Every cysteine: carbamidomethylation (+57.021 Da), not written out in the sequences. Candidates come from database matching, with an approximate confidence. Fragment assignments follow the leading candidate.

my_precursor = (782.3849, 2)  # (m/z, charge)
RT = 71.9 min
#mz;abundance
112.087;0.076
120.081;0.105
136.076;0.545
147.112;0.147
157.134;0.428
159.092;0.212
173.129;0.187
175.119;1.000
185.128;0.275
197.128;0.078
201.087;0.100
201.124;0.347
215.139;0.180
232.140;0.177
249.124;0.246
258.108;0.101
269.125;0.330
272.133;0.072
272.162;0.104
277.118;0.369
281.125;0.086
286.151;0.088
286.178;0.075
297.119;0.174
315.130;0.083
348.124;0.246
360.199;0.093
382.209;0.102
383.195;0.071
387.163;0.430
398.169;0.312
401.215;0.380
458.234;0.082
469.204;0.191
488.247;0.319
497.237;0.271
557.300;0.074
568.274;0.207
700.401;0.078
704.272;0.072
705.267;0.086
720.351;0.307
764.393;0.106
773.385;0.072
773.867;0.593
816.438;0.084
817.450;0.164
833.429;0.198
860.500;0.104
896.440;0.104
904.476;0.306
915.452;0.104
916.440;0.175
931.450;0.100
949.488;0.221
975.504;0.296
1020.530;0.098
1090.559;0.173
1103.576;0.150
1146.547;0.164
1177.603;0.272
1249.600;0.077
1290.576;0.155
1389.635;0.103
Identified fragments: imm(R-NH3) 112.087, imm(W) 159.092, y1 175.119, b2 272.133, b3 387.163, internal-WSTL 488.247, b6 704.272, precursor-H2O++ 773.385, precursor-NH3++ 773.867, y7 860.500, y10 1177.603, b11 1290.576, b12 1389.635
Sequence: RDDMGEWSTLVVR (confidence 90%)
Modified residues: none; Precursor error: +2.6 ppm; Share of listed intensity explained: 27%; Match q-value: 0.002; Protein: Ribosomal protein L11 methyltransferase (prmA, A1AZP0); Taxon: Paracoccus denitrificans; Observed mass: 1562.755 Da; Stretches of unproven order: R1-D2, M4-E6, W7-V11

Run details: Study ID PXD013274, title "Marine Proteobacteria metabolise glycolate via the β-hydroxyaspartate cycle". The origin of the sample is Paracoccus denitrificans PD1222. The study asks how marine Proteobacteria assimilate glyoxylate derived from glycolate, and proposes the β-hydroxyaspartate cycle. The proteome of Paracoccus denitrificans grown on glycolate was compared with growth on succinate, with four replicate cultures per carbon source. Experimental condition: strain: PD1222; material: cells; time: mid-exponential phase; extract: SDS lysate, tryptic peptides (SP3). Enzyme used for proteolysis: trypsin. These spectra were measured on Q Exactive.